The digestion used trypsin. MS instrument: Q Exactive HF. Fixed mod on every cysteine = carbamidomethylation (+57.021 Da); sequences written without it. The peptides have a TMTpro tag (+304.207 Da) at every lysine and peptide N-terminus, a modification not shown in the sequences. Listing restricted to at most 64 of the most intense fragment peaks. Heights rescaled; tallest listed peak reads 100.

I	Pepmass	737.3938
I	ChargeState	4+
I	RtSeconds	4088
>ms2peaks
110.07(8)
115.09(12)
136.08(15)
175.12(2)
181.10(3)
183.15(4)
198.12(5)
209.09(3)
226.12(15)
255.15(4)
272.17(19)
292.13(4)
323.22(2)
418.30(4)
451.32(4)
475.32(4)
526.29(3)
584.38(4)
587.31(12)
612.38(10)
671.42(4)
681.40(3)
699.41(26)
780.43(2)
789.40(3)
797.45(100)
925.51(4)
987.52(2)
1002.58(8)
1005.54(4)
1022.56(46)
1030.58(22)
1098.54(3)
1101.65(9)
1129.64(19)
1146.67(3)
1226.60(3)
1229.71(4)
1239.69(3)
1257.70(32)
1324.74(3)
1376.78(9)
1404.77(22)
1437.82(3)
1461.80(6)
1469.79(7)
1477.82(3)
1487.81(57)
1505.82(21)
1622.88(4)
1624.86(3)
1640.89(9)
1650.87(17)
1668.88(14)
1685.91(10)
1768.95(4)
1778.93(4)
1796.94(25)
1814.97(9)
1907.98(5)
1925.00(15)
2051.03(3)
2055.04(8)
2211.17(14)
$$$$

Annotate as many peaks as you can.
175.12 (y1) | 272.17 (y2) | 587.31 (y5) | 797.45 (y7) | 925.51 (y8) | 1022.56 (y9) | 418.30 (b1) | 475.32 (b2) | 612.38 (b3) | 699.41 (b4) | 1030.58 (b7) | 1129.64 (b8) | 1257.70 (b9) | 1404.77 (b10) | 1505.82 (b11) | 1668.88 (b12) | 1796.94 (b13) | 1925.00 (b14) | 255.15 (y2-NH3) | 780.43 (y7-NH3) | 1005.54 (y9-NH3) | 681.40 (b4-H2O) | 1239.69 (b9-H2O) | 1487.81 (b11-H2O) | 1650.87 (b12-H2O) | 1778.93 (b13-H2O) | 1907.98 (b14-NH3) | 584.38 (a3) | 671.42 (a4) | 1002.58 (a7) | 1101.65 (a8) | 1229.71 (a9) | 1376.78 (a10) | 1477.82 (a11) | 1640.89 (a12) | 1768.95 (a13) | 198.12 (internal-QP-CO) | 226.12 (internal-QP) | 292.13 (internal-YQ) | 526.29 (internal-PLSVE) | 110.07 (Imm-H) | 136.08 (Imm-Y)

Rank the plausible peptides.
#1 LGHSPPHVQFTYQQPQPLSVEPR, 99%

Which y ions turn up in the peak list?
y1, y2, y5, y7, y8 and y9.